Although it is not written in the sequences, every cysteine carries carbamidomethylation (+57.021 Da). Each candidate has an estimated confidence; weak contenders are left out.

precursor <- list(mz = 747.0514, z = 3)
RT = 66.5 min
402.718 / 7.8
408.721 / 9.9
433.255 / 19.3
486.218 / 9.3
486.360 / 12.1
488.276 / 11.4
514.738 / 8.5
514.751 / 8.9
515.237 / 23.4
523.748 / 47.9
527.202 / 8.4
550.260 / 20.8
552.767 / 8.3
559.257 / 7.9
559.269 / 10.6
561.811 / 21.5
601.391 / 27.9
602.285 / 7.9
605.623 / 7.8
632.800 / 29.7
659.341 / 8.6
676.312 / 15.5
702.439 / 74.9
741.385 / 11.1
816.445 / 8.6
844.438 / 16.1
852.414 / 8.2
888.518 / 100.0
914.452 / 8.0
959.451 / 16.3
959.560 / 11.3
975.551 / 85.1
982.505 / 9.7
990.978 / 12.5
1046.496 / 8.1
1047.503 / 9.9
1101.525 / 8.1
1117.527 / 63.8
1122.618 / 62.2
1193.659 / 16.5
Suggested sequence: YIRPEGQDSAFSWTDLLLK (confident)
Mods: none; Precursor mass error: +0.1 ppm; Cleavages seen: 10 of 18; Residues the ladder does not order: Y1-R3, P4-Q7, L16-K19
Identified fragments: 433.255 [b3] | 486.360 [y4] | 488.276 [y8^2+] | 514.738 [b9-H2O^2+] | 515.237 [b9-NH3^2+] | 523.748 [b9^2+] | 550.260 [b10-H2O^2+] | 559.269 [b10^2+] | 561.811 [y9^2+] | 601.391 [y5] | 632.800 [b11^2+] | 676.312 [b12^2+] | 702.439 [y6] | 844.438 [b7] | 888.518 [y7] | 959.451 [b8] | 975.551 [y8] | 1046.496 [b9] | 1047.503 [b9 iso1] | 1117.527 [b10] | 1122.618 [y9] | 1193.659 [y10]

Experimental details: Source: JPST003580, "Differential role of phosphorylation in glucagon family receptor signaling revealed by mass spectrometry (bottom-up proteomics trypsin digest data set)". The origin of the sample is Homo sapiens. Conditions of this sample: strain: FreeStyle 293-F; material: cells; treatment: glucagon (1-29); dose: 1 µM; time: 10 min. The proteins had been digested by trypsin.